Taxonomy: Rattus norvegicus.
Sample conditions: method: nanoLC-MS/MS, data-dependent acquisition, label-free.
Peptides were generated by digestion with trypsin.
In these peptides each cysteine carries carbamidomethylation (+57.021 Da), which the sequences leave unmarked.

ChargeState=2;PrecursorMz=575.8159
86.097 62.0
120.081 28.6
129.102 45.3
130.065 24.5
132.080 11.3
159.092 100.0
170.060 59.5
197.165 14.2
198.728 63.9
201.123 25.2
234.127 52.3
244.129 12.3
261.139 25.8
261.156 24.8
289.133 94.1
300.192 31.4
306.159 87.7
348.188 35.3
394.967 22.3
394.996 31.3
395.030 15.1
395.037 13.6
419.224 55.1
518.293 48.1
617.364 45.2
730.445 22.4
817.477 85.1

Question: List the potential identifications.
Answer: WFSIVVASNK
Est. probability: 0.99

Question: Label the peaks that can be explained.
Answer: imm L/I at 86.097, imm F at 120.081, y1-H2O at 129.102, imm W at 159.092, int. SI at 201.123, y2-NH3 at 244.129, y2 at 261.156, int. SIV at 300.192, a2 at 306.159, y3 at 348.188, y4 at 419.224, y5 at 518.293, y6 at 617.364, y7 at 730.445, y8 at 817.477